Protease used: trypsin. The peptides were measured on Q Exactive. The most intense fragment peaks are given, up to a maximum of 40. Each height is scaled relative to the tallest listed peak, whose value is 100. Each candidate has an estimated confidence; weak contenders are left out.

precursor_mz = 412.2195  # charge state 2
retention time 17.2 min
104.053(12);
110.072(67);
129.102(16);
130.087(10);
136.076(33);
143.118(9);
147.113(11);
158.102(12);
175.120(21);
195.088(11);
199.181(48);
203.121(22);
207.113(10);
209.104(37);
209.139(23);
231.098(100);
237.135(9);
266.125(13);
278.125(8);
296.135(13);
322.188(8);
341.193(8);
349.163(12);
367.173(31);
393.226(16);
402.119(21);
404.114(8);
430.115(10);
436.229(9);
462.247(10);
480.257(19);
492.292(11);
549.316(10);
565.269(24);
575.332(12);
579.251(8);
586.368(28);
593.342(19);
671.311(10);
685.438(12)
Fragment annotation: 175.12 is y1, 231.10 is b2, 393.23 is y3, 462.25 is y4-H2O, 480.26 is y4, 575.33 is y5-H2O, 593.34 is y5
Best candidate: TELSFAR
Estimated probability: 45%
Alternatives: TEISFAR (45%)
These differ only by I and L, which have the same mass.